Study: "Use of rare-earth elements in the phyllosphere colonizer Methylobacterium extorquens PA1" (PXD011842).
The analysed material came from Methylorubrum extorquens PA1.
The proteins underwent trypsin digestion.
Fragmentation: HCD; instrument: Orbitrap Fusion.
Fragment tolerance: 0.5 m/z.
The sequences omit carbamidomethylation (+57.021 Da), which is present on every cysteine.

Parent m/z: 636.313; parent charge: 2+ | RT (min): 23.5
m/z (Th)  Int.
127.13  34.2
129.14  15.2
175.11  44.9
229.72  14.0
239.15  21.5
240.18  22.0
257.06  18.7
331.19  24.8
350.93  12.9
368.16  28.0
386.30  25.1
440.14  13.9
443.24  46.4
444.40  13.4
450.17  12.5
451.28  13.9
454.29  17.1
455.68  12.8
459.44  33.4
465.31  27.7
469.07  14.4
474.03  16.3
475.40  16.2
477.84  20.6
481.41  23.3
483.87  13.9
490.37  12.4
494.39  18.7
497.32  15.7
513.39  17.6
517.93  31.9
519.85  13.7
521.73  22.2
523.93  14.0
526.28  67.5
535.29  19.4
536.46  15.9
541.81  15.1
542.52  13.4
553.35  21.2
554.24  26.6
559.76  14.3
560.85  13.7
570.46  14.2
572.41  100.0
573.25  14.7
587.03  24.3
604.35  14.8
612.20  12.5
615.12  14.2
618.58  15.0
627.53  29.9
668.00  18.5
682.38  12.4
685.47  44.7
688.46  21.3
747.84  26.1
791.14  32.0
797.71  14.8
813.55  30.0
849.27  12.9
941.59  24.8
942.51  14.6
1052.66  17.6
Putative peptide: AMQQQIEGRNP [99%]
Modified residues: none; Chemical formula: C51H86N18O18S; Theoretical neutral mass: 1270.6088 Da; Share of listed intensity explained: 34%; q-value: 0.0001; Order not fixed by the main ion series: A1-Q3, R9-P11
Assignments: a(2) 175.11, b(3) 331.19, y(3) 386.30, y(4) 443.24, y(4) 13C 444.40, b(4) 459.44, y(5) 572.41, y(5) 13C 573.25, prec-H2O²⁺ 627.53, b(6)-H2O 682.38, y(6) 685.47, y(7) 813.55, y(8) 941.59, y(8) 13C 942.51, y(9)-NH3 1052.66